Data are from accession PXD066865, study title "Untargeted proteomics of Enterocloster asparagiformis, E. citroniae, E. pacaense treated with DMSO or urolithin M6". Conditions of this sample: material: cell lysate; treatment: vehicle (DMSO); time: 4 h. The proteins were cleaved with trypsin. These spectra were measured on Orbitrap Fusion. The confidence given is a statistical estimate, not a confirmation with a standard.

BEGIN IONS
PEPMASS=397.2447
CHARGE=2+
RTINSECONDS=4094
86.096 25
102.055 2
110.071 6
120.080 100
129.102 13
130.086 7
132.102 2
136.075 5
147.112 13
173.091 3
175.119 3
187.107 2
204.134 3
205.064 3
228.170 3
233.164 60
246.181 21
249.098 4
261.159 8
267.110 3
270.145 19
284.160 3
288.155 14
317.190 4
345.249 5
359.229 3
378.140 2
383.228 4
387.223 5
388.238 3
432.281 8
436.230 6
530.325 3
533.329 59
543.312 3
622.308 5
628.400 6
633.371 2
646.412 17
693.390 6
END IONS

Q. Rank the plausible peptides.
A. FLTSVVK - firm, 99%

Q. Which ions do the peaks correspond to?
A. 86.096 = imm. L/I; 120.080 = imm. F; 129.102 = y1-H2O; 130.086 = y1-NH3; 147.112 = y1; 187.107 = int SV; 228.170 = y2-H2O; 233.164 = a2; 246.181 = y2; 261.159 = b2; 270.145 = int TSV-H2O; 288.155 = int TSV; 345.249 = y3; 387.223 = int TSVV; 388.238 = parent-H2O++; 432.281 = y4; 533.329 = y5; 628.400 = y6-H2O; 646.412 = y6